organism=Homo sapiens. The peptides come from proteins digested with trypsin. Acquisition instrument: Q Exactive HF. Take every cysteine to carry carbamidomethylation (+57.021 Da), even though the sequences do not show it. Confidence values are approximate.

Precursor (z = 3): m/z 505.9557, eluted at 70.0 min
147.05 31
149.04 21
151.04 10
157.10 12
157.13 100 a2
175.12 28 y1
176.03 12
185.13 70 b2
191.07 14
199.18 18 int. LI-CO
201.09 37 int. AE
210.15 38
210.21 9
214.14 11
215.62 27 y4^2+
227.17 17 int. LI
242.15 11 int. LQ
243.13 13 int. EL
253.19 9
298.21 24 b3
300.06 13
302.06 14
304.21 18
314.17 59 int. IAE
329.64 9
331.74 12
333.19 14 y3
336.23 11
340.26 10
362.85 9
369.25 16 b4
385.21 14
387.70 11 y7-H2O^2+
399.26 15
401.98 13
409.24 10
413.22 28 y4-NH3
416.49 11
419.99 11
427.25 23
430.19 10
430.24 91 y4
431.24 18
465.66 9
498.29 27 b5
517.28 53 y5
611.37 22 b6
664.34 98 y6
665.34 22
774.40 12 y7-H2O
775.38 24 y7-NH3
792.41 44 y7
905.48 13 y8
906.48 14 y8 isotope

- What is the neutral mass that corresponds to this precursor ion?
  First m/z − 1.00728, then × 3: 1514.845 Da.

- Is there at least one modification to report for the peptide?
  Nope.

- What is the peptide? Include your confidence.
  ALIAELLQFSPSAR (confidence 0.99)

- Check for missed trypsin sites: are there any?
  Zero.